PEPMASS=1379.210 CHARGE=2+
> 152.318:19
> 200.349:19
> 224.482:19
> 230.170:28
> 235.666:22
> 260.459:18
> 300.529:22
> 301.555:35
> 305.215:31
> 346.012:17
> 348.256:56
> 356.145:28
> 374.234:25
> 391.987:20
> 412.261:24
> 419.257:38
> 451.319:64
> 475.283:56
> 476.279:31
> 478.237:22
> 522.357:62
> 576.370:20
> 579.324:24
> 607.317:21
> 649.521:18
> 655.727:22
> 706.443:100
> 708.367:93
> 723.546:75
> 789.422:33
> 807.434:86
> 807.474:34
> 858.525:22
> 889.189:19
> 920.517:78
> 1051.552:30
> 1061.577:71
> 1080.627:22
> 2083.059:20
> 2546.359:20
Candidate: (tmtpro)-NGMTVLMMGSADALPEEPSAK(tmtpro) - confident
Theoretical neutral mass: 2756.4044 Da; Matched intensity: 54%; Backbone bonds with an ion: 11 of 20; Protein: Ubiquitin carboxyl-terminal hydrolase (Usp14, Q5U2N2); Location: 65-85; Species: Rattus norvegicus; Observed mass: 2756.405 Da
Explained peaks: 305.215 -> whole tag | 356.145 -> internal-PEE | 419.257 -> b1 | 451.319 -> y1 | 476.279 -> b2 | 522.357 -> y2 | 579.324 -> a3 | 607.317 -> b3 | 706.443 -> y4 | 708.367 -> b4 | 789.422 -> b5-H2O | 807.434 -> b5 | 920.517 -> b6 | 1051.552 -> b7 | 1061.577 -> y7

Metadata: Sample: Rattus norvegicus. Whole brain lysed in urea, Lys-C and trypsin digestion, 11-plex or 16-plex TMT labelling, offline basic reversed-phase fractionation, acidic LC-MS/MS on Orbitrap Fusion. Sample details: material: whole brain. The protease here was trypsin. MS2 spectra: HCD, acquired on Orbitrap Fusion.